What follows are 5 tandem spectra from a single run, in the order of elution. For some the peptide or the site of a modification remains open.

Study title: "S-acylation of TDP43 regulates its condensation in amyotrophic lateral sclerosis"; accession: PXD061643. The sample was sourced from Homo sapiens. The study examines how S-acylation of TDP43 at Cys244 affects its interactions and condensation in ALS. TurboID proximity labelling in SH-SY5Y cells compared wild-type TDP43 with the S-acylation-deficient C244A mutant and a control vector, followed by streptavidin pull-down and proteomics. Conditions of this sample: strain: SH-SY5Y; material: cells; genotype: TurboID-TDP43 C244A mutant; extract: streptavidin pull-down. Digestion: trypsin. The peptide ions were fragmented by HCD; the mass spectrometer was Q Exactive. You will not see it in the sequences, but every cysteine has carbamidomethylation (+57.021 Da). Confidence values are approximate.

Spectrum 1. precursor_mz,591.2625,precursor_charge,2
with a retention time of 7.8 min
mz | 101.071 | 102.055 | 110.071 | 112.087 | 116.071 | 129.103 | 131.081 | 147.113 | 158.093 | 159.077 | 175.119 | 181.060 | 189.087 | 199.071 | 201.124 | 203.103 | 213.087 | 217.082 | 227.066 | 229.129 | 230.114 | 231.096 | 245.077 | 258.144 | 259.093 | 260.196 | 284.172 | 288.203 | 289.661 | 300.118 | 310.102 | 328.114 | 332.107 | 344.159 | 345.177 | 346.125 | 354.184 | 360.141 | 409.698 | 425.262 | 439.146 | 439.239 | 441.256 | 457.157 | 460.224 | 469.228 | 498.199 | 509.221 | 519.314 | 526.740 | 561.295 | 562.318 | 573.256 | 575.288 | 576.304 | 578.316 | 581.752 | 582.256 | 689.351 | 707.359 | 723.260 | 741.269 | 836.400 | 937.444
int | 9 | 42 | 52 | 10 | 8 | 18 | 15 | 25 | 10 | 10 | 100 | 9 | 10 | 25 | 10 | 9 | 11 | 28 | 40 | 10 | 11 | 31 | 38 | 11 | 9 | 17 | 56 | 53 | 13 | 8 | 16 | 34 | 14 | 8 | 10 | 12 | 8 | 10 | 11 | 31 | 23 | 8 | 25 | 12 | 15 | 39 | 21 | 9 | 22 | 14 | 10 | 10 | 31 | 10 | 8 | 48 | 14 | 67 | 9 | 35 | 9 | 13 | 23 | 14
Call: EDTEEHH(+15.99)LR (confidence 0.70)
Peaks accounted for: [(175.12, "y1"), (288.20, "y2"), (441.26, "y3"), (578.32, "y4"), (289.66, "y4 2+"), (707.36, "y5"), (354.18, "y5 2+"), (836.40, "y6"), (937.44, "y7"), (469.23, "y7 2+"), (526.74, "y8 2+"), (245.08, "b2"), (346.13, "b3"), (741.27, "b6"), (158.09, "y1-NH3"), (561.30, "y4-NH3"), (689.35, "y5-H2O"), (345.18, "y5-H2O 2+"), (409.70, "y6-H2O 2+"), (460.22, "y7-H2O 2+"), (227.07, "b2-H2O"), (328.11, "b3-H2O"), (457.16, "b4-H2O"), (723.26, "b6-H2O"), (102.06, "a1"), (217.08, "a2"), (582.26, "prec-H2O 2+"), (203.10, "int(TE-CO)"), (213.09, "int(TE-H2O)"), (231.10, "int(TE)"), (259.09, "int(EE)"), (360.14, "int(TEE)"), (110.07, "immonium H"), (112.09, "immonium R-NH3")]

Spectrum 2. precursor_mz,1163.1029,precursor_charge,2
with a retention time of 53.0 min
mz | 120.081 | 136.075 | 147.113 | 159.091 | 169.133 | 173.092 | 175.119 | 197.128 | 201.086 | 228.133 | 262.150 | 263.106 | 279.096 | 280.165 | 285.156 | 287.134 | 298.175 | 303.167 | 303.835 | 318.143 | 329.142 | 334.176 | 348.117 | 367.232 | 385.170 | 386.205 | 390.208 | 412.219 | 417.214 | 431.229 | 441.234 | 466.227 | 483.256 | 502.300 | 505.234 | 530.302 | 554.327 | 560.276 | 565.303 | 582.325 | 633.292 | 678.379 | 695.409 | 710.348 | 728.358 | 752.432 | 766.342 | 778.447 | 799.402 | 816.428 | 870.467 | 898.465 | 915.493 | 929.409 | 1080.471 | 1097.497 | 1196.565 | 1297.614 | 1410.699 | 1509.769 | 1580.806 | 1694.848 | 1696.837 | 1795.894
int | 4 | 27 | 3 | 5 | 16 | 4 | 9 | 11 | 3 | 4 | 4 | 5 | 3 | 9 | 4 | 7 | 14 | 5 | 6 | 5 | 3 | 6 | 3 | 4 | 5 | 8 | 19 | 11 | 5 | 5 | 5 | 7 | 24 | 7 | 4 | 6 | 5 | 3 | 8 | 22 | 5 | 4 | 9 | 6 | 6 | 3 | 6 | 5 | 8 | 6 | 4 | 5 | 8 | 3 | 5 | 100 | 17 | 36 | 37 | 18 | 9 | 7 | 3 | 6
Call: LGYPVTNAVITVPAYFNDSQR (confidence 0.99)
Monoisotopic mass: 2324.1801 Da | Error: +4.8 ppm | Explained intensity: 77%
Peaks accounted for: [(175.12, "y1"), (390.21, "y3"), (505.23, "y4"), (766.34, "y6"), (929.41, "y7"), (1097.50, "y9"), (1196.57, "y10"), (1297.61, "y11"), (1410.70, "y12"), (1509.77, "y13"), (1580.81, "y14"), (1694.85, "y15"), (1795.89, "y16"), (334.18, "b3"), (431.23, "b4"), (816.43, "b8"), (915.49, "b9"), (1080.47, "y9-NH3"), (728.36, "b7-NH3"), (799.40, "b8-NH3"), (169.13, "int(PV-CO)"), (197.13, "int(PV)"), (280.17, "int(PVT-H2O)"), (285.16, "int(NAV)"), (287.13, "int(TNA)"), (298.18, "int(PVT)"), (318.14, "int(GYP)"), (386.21, "int(VTNA)"), (412.22, "int(PVTN)"), (417.21, "int(GYPV)"), (483.26, "int(PVTNA)"), (582.33, "int(PVTNAV)"), (120.08, "immonium F"), (136.08, "immonium Y")]

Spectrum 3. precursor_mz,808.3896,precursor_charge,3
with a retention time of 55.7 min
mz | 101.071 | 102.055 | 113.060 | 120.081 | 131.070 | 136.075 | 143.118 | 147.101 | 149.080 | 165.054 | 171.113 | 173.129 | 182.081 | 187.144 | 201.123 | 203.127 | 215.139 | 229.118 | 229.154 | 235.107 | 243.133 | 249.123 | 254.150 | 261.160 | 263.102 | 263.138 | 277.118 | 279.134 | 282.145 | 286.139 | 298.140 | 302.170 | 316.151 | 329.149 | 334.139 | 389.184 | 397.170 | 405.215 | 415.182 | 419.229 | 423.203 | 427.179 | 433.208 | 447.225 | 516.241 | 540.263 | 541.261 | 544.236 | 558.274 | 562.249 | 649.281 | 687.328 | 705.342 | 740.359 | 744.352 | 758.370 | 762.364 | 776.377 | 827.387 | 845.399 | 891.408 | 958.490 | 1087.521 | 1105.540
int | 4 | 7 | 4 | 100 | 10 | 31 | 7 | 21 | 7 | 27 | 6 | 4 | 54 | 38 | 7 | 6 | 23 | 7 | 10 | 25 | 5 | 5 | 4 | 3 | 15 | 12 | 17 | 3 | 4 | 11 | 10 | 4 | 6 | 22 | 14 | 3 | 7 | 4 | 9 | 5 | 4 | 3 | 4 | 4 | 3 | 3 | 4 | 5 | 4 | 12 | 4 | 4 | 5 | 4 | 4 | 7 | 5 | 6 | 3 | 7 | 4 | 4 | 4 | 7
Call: TLSSSTQASLEIDSLFEGIDFY (confidence 0.90)
Monoisotopic mass: 2422.1428 Da | Error: +1.7 ppm | Explained intensity: 72%
Peaks accounted for: [(182.08, "y1"), (329.15, "y2"), (215.14, "b2"), (302.17, "b3"), (705.34, "b7"), (776.38, "b8"), (1105.54, "b11"), (687.33, "b7-H2O"), (758.37, "b8-H2O"), (845.40, "b9-H2O"), (958.49, "b10-H2O"), (1087.52, "b11-H2O"), (187.14, "a2"), (143.12, "int(GI-CO)"), (171.11, "int(GI)"), (173.13, "int(LS-CO)"), (201.12, "int(LS)"), (229.12, "int(ID)"), (235.11, "int(DF-CO)"), (243.13, "int(LE)"), (249.12, "int(FE-CO)"), (261.16, "int(LF)"), (263.10, "int(DF)"), (277.12, "int(FE)"), (286.14, "int(GID)"), (298.14, "int(IDS-H2O)"), (316.15, "int(IDS)"), (334.14, "int(FEG)"), (415.18, "int(EGID)"), (433.21, "int(GIDF)"), (447.23, "int(LFEG)"), (101.07, "immonium Q"), (102.06, "immonium E"), (120.08, "immonium F"), (136.08, "immonium Y")]

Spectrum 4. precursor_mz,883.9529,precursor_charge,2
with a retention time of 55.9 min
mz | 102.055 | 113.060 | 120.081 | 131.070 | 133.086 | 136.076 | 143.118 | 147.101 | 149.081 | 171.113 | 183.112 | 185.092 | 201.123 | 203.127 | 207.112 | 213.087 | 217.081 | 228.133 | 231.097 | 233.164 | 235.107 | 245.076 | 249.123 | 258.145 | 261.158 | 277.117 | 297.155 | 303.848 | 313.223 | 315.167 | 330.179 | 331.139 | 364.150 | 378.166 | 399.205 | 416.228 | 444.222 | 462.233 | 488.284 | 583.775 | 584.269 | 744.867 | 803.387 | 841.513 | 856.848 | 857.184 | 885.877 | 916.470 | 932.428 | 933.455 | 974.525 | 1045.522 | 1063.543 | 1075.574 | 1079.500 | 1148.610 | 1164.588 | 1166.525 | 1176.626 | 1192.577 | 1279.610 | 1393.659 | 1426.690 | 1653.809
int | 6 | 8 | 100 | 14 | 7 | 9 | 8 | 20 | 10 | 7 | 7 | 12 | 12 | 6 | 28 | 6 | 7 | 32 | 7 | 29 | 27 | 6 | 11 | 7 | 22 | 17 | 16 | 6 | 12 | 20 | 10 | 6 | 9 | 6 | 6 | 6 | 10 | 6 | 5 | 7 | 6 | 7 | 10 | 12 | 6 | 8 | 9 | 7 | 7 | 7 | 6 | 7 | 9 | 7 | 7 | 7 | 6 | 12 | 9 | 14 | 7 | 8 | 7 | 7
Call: LFIGGLSFETTD(-18.01)ESLR (confidence 0.25); or LFIGGLSFETTDES(-18.01)LR (confidence 0.15); or LFIGGLSFET(-18.01)TDESLR (confidence 0.15); or LFIGGLSFETTDE(-18.01)SLR (confidence 0.15)
Peaks accounted for under the best match: [(803.39, "y7"), (932.43, "y8"), (1079.50, "y9"), (1166.53, "y10"), (583.78, "y10 2+"), (1279.61, "y11"), (1393.66, "y13"), (1653.81, "y15"), (261.16, "b2"), (488.28, "b5"), (584.27, "y5-NH3"), (744.87, "y14-H2O 2+"), (1148.61, "b11-H2O"), (233.16, "a2"), (228.13, "int(IGG)"), (258.15, "int(GLS)"), (315.17, "int(GGLS)"), (364.15, "int(SFE)"), (378.17, "int(FET)"), (102.06, "immonium E"), (120.08, "immonium F")]

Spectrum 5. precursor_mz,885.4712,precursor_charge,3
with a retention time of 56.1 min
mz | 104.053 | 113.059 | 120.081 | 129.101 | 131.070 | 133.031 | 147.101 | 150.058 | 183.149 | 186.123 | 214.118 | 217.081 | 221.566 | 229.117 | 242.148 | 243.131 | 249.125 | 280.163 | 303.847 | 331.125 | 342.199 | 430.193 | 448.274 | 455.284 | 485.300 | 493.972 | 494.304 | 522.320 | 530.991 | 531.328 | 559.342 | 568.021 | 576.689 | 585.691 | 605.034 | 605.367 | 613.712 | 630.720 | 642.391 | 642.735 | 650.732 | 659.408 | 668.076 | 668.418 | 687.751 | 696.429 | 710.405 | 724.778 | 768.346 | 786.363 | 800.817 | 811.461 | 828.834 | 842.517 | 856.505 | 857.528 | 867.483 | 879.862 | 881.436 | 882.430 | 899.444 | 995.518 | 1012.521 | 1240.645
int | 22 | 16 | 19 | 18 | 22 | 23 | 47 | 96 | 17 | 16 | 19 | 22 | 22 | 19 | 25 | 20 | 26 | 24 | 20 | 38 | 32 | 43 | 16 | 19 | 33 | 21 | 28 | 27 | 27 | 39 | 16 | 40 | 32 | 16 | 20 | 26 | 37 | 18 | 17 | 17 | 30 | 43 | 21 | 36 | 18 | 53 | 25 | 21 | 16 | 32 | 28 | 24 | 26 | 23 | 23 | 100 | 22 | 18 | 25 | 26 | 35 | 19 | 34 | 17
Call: SENVQDLLLLDVAPLSLGLETAGGVM (confidence 0.90)
Monoisotopic mass: 2653.3884 Da | Error: +1.3 ppm | Explained intensity: 29%
Peaks accounted for: [(150.06, "y1"), (249.13, "y2"), (217.08, "b2"), (331.13, "b3"), (430.19, "b4"), (786.36, "b7"), (899.44, "b8"), (1012.52, "b9"), (1240.65, "b11"), (768.35, "b7-H2O"), (881.44, "b8-H2O"), (882.43, "b8-NH3"), (995.52, "b9-NH3"), (214.12, "int(GGV)"), (342.20, "int(DLL)"), (455.28, "int(DLLL)"), (104.05, "immonium M")]